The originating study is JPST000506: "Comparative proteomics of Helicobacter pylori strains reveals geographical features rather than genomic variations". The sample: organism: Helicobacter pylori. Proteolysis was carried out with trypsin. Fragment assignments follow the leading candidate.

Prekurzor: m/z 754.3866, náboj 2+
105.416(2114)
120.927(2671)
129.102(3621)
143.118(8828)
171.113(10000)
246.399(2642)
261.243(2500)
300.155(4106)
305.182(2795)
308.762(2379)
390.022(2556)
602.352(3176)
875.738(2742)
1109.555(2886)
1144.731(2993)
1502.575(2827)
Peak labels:
- 305.18: y3
- 602.35: y6
- 1109.56: y10
- 171.11: b2
- 300.16: b3
- 129.10: y1-H2O
- 143.12: a2
First choice: AVEVTEYNPTVSAK, probable, 90%
Modifications: none | Chemical formula: C66H106N16O24 | Intensity explained: 60% | Cleavages seen: 5 of 13 | Order not shown by the fragments: A1-V2, T5-N8, P9-V11, S12-K14